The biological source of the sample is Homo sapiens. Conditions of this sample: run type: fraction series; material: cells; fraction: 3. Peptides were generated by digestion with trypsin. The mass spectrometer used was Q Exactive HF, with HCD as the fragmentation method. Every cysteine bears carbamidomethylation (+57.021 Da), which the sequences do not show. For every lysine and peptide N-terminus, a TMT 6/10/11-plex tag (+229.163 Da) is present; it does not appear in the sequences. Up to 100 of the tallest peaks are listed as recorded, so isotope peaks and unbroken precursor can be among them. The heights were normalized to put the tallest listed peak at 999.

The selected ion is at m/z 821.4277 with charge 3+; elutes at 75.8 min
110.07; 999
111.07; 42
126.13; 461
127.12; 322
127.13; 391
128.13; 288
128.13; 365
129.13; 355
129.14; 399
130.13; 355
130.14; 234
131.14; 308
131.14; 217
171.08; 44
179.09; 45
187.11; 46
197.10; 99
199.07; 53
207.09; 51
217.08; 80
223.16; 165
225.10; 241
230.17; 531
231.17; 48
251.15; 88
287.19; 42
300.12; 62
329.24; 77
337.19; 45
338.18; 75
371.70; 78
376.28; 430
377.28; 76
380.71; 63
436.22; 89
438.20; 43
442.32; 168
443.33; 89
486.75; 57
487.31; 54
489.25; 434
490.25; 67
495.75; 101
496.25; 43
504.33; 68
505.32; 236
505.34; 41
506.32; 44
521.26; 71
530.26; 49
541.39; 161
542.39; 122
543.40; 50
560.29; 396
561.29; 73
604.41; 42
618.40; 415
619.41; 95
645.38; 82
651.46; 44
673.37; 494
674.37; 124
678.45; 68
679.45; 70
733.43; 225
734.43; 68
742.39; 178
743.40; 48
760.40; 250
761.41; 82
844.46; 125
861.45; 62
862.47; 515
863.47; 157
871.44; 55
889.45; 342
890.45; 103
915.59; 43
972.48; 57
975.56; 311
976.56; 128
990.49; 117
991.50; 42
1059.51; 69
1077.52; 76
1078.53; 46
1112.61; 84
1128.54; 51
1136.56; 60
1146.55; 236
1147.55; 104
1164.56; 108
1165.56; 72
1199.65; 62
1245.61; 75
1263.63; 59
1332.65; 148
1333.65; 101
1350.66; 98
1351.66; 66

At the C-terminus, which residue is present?
Lysine, K.

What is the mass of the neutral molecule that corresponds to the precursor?
Mass (neutral) 2461.261 Da, computed as (m/z − 1.00728) × 3.

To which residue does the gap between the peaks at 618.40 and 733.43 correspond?
The gap equals 115.03 and corresponds to aspartate (D), which has a residue mass of 115.03.

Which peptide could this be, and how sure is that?
1) GSDALSETSSVSHIEDLEK [99%]

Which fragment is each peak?
110.07 Imm-H
111.07 Imm-H 13C
126.13 reporter ion
127.12 reporter ion
127.13 reporter ion
128.13 reporter ion
128.13 reporter ion
129.13 reporter ion
129.14 reporter ion
130.13 reporter ion
130.14 reporter ion
131.14 reporter ion
131.14 reporter ion
187.11 internal SV
197.10 internal SH-28
199.07 internal SE-18
207.09 internal SH-18
217.08 internal SE
223.16 internal HI-28
225.10 internal SH
230.17 cleaved tag
231.17 cleaved tag 13C
251.15 internal HI
287.19 b1
338.18 internal SHI
376.28 y1
377.28 y1 13C
487.31 y2-18
489.25 b3
490.25 b3 13C
505.32 y2
506.32 y2 13C
560.29 b4
561.29 b4 13C
618.40 y3
619.41 y3 13C
645.38 a5
673.37 b5
674.37 b5 13C
733.43 y4
734.43 y4 13C
742.39 b6-18
743.40 b6-18 13C
760.40 b6
761.41 b6 13C
844.46 y5-18
861.45 a7
862.47 y5
863.47 y5 13C
871.44 b7-18
889.45 b7
890.45 b7 13C
972.48 b8-18
975.56 y6
976.56 y6 13C
990.49 b8
991.50 b8 13C
1059.51 b9-18
1077.52 b9
1078.53 b9 13C
1112.61 y7
1136.56 a10
1146.55 b10-18
1147.55 b10-18 13C
1164.56 b10
1165.56 b10 13C
1199.65 y8
1245.61 b11-18
1263.63 b11
1332.65 b12-18
1333.65 b12-18 13C
1350.66 b12
1351.66 b12 13C

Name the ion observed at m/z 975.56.
Peak at m/z 975.56, assigned y6: the last 6 residues (IEDLEK), charge 1+.

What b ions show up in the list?
b1, b3, b4, b5, b6, b7, b8, b9, b10, b11 and b12.